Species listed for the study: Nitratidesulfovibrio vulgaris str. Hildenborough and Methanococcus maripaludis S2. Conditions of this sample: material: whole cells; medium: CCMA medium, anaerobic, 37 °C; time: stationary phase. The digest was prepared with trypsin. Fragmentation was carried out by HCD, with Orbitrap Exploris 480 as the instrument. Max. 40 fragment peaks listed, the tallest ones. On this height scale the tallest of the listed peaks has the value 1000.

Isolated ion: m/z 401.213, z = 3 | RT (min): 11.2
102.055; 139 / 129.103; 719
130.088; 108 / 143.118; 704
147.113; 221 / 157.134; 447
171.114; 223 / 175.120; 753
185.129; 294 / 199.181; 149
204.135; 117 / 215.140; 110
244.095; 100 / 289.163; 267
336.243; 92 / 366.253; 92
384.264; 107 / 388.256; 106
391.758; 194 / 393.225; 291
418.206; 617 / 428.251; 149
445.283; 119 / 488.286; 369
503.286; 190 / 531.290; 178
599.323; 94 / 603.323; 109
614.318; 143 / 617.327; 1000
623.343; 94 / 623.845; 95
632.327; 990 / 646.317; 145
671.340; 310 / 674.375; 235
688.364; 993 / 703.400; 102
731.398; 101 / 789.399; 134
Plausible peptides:
* KALDQDIENR, 99%
Modifications: none
Chemical formula: C49H84N16O19
Monoisotopic mass: 1200.6099 Da
Share of listed intensity explained: 22%
Bonds covered: 6 of 9
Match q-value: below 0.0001
Protein match: ATP synthase subunit alpha (atpA, Q72E02)
Location: 479-488
Organism: Nitratidesulfovibrio vulgaris
Peak labels:
mz,ion
175.120,y1
289.163,y2
418.206,y3
531.290,y4
646.317,y5
428.251,b4
671.340,b6
102.055,imm. E
Likely interfering peptide: AVEDLAGK (2+, m/z 401.72): y1 147.113, b2 171.114, y2 204.135, y4 388.256, y5 503.286, y6 632.327, y7 731.398